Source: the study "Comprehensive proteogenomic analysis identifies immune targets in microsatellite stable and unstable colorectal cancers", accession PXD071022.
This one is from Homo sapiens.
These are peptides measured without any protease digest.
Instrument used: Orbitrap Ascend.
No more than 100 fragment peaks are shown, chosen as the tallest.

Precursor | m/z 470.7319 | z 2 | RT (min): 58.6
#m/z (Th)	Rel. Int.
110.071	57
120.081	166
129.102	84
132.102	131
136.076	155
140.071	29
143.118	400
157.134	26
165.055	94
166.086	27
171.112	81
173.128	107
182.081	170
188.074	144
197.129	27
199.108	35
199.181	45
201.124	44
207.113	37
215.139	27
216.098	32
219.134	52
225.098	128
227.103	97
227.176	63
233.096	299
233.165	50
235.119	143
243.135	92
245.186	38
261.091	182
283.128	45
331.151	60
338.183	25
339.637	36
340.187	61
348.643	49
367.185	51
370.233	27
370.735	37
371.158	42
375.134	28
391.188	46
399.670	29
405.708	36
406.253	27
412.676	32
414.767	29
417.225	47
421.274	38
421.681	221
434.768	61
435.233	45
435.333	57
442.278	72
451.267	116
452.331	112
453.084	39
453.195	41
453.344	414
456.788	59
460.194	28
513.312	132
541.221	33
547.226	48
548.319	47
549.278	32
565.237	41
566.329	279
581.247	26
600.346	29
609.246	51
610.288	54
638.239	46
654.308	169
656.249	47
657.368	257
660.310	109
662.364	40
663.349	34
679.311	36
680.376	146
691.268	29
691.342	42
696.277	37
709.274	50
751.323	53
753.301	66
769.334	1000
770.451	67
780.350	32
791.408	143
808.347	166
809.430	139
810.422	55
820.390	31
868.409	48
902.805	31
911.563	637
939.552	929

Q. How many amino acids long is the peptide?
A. It contains 8 residues.

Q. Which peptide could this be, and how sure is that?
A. MENPHSLL (0.99)

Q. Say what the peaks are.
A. 233.096 is a2, 566.329 is y5, 261.091 is b2, 680.376 is y6, 791.408 is y7-18, 132.102 is y1, 451.267 is y4-18, 227.176 is y2-18, 110.071 is H immonium, 609.246 is b5, 348.643 is b6^2, 548.319 is y5-18, 662.364 is y6-18, 245.186 is y2, 696.277 is b6, 339.637 is b6-18^2, 663.349 is y6-17, 375.134 is b3, 581.247 is a5

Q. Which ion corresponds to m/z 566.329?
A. m/z 566.329 is y5: the last 5 residues (PHSLL), charge 1+.

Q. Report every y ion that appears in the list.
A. y1, y2, y5 and y6.

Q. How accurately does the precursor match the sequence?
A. The deviation from the calculated m/z of 470.7315 is +0.9 ppm.

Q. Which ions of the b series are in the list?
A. b2, b3, b5 and b6.